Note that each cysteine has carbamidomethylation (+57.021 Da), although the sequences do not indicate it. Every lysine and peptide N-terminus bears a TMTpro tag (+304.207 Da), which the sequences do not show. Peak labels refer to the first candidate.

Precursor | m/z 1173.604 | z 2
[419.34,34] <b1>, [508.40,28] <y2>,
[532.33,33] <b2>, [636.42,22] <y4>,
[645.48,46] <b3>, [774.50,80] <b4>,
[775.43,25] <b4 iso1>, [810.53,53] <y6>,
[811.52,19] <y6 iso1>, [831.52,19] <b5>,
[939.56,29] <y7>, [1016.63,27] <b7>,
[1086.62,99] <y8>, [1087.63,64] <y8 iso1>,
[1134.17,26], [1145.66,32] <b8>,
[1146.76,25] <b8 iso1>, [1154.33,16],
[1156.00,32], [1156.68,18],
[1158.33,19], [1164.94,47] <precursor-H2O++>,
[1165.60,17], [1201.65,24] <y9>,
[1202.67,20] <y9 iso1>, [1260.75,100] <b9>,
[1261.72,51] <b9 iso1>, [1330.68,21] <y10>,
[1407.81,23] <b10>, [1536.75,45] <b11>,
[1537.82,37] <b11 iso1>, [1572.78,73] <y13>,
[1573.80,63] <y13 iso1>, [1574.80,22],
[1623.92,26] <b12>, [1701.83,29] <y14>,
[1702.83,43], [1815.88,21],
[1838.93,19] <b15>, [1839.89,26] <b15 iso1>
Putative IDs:
1) NLLEGGQEDFESSGAGK	99%
Modified residues: only the fixed ones
Chemical formula: C88[13C]14H162N22[15N]4O36
Cleavages seen: 13 of 16
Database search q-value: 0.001
Protein: Keratin, type I cytoskeletal 9 (KRT9, P35527)
Specificity: one end was not made by the enzyme

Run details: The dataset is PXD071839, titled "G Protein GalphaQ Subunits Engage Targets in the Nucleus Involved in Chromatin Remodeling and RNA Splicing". Biological source: Homo sapiens. The sample: strain: HEK293A; material: cells; extract: streptavidin pulldown of biotinylated proteins; multiplexed conditions: Galphaq(Q209L)-TurboID, Galphaq(wild type)-TurboID, TurboID-CaaX control. Enzymatic digestion was performed using trypsin. How were the spectra acquired? On Orbitrap Fusion, using CID. Fragments were measured at unit resolution, so match them within 0.5 m/z.